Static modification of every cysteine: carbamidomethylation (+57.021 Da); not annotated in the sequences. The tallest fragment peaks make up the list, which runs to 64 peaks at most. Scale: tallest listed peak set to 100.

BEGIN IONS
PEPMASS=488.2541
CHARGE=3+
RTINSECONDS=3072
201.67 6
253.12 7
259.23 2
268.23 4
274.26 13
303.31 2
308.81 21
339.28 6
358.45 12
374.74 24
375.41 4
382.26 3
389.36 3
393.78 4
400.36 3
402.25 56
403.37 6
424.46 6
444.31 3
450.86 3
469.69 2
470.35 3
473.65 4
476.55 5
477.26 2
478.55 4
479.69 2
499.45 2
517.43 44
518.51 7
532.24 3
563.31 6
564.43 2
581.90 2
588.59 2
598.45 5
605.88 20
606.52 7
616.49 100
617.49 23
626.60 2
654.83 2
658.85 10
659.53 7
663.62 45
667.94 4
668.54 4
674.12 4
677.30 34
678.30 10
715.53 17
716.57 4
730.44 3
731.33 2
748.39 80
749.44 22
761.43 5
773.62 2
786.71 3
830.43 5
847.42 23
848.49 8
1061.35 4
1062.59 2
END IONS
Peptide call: HDFYNAVVDVRK, 99%
Modifications: none
Elemental formula: C66H99N19O19
Monoisotopic mass: 1461.7365 Da
Share of listed intensity explained: 86%
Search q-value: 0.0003
Precursor neutral mass: 1461.740 Da
Order taken from the database: none
Annotated peaks: 201.67 [y3^2+], 253.12 [b2], 259.23 [y4^2+], 303.31 [y2], 308.81 [y5^2+], 339.28 [b5^2+], 358.45 [y6^2+], 374.74 [b6^2+], 382.26 [b3-H2O], 393.78 [y7^2+], 400.36 [b3], 402.25 [y3], 403.37 [y3 iso1], 424.46 [b7^2+], 450.86 [y8^2+], 499.45 [y4-H2O], 517.43 [y4], 518.51 [y4 iso1], 563.31 [b4], 564.43 [b4 iso1], 598.45 [y5-H2O], 605.88 [y10^2+], 616.49 [y5], 617.49 [y5 iso1], 658.85 [b11^2+], 663.62 [y11^2+], 677.30 [b5], 678.30 [b5 iso1], 715.53 [y6], 716.57 [y6 iso1], 748.39 [b6], 749.44 [b6 iso1], 786.71 [y7], 830.43 [b7-NH3], 847.42 [b7], 848.49 [b7 iso1]

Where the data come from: Bacteroid proteomes of near isogenic Rhizobium leguminosarum strains were compared between pea nodules (bv. viciae A34) and common bean nodules (bv. phaseoli 4292). Absolute protein abundance was measured with a Hi3 spike-in standard, using three biological replicates each run three times. Bacteroids purified from nodules, proteins acetone-precipitated, reduced, alkylated, digested with trypsin/Lys-C, spiked with Hi3 Phos B standard; nanoACQUITY UPLC 100 min gradient, LTQ-Orbitrap. Experimental condition: material: root nodule bacteroids. Digestion of the proteins employed trypsin. Peptides were fragmented with CID and the spectra were recorded on LTQ Orbitrap. Low-resolution MS/MS; allow 0.5 m/z on fragment masses.